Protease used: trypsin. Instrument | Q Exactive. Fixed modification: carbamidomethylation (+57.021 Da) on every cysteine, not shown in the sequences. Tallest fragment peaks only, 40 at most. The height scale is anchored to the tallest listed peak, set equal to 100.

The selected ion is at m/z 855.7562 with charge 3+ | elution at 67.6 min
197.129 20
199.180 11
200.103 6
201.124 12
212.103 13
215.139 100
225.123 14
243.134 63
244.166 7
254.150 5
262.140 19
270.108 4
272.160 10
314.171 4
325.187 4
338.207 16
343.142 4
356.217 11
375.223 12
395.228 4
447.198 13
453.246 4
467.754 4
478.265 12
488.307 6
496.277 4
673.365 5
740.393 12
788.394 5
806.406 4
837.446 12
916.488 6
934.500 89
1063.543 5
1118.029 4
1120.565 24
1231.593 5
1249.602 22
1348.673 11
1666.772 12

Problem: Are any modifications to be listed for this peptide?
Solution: None to report.

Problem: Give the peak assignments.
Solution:
int(AQ) 200.103
int(TV) 201.124
a2 215.139
b2-H2O 225.123
b2 243.134
int(LGT-H2O) 254.150
y2 262.140
int(LGT) 272.160
b3-H2O 338.207
b3 356.217
y3 375.223
b4-H2O 395.228
int(PPHD) 447.198
y8²⁺ 467.754
y4 488.307
b5-H2O 496.277
int(PPHDII) 673.365
y6 740.393
y7 837.446
y8-H2O 916.488
y8 934.500
y9 1063.543
y10 1120.565
y11-H2O 1231.593
y11 1249.602
y12 1348.673
y15 1666.772

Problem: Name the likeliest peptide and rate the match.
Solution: EILGTAQSVGCTVEGEPPHDIIDK 99%

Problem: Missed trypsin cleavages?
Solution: No missed sites.

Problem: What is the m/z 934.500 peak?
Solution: The ion y8 gives the peak at m/z 934.500; it corresponds to the last 8 residues (PPHDIIDK), charge 1+.

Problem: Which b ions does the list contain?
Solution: b2 and b3.

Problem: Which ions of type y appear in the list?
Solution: y2, y3, y4, y6, y7, y8, y9, y10, y11, y12 and y15.